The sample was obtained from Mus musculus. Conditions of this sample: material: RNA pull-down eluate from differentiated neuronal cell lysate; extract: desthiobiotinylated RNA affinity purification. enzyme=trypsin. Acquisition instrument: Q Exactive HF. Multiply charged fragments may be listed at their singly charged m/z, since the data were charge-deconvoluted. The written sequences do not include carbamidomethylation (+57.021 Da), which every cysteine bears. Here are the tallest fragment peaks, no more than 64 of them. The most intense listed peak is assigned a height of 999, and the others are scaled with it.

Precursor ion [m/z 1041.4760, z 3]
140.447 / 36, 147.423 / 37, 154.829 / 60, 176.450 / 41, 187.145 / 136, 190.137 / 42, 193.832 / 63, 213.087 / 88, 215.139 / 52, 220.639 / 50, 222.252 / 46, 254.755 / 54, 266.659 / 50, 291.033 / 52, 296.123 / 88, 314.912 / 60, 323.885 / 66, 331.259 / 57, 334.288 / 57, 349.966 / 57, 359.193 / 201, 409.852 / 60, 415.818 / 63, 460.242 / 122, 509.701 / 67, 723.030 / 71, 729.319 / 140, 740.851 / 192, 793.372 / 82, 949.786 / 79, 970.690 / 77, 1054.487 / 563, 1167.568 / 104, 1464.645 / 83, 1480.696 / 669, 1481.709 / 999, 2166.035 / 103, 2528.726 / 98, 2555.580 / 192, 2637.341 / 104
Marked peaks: 359.193: y3, 460.242: y4, 793.372: y7, 1054.487: y9, 1167.568: y10, 1480.696: y13, 740.851: y13++, 215.139: b2, 187.145: a2, 213.087: internal-PD, 1481.709: y13 isotope
Proposed peptides:
#1 TLSVNTDFTSDQADFPDTLFNGFETPDK (confidence 90%)
Modifications: none
Formula: C138H200N32O51
Theoretical neutral mass: 3121.4040 Da
Precursor mass error: +0.7 ppm
From protein: Double-stranded RNA-specific editase 1 (Adarb1, Q91ZS8)
Taxon: Mus musculus
Measured neutral mass: 3121.406 Da